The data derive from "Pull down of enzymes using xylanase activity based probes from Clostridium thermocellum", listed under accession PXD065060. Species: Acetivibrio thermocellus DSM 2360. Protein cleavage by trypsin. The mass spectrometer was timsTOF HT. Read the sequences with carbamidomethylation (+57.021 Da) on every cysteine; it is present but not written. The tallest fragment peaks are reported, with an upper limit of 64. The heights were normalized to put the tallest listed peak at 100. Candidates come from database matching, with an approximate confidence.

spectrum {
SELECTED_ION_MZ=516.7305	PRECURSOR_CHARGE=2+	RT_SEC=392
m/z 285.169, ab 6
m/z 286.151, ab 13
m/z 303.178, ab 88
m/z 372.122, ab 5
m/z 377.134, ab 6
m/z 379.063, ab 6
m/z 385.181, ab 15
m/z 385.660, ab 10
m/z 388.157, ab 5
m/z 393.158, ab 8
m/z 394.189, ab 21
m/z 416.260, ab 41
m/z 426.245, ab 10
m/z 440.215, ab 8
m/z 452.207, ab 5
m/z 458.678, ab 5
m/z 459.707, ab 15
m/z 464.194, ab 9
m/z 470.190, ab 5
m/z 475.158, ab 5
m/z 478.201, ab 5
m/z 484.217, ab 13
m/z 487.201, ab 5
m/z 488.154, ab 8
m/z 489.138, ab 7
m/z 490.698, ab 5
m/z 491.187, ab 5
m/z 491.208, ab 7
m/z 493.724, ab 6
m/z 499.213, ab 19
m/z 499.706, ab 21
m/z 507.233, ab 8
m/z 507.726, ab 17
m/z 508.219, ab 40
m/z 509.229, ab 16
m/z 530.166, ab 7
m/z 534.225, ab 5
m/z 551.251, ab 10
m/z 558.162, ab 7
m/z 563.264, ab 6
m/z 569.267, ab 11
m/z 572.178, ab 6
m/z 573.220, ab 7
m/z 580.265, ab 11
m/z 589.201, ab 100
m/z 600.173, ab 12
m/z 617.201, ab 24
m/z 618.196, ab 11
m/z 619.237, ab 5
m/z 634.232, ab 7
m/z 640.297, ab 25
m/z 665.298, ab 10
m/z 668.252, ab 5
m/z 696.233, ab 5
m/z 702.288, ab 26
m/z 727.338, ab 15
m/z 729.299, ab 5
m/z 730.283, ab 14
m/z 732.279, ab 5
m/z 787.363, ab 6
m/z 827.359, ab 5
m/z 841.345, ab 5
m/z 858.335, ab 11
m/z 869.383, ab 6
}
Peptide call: NMFAEIQR with an aluminium ion in place of three protons (+23.958 Da); the site is not settled
Confidence: 90%
Competing matches: none
Protein: Beta-xylanase (Cthe_0912, A3DDW7)
Neutral mass: 1031.446 Da
Assigned peaks: y2-H2O (285.169), y2-NH3 (286.151), y2 (303.178), y6-H2O^2 (385.181), b3 (393.158), y6^2 (394.189), y3 (416.260), y7^2 (459.707), b4 (464.194), parent-H2O^2 (507.726), parent-NH3^2 (508.219), y4-H2O (551.251), y4 (569.267), a5 (589.201), b5-NH3 (600.173), b5 (617.201), y5 (640.297), a6 (702.288), b6 (730.283), y6 (787.363), b7 (858.335)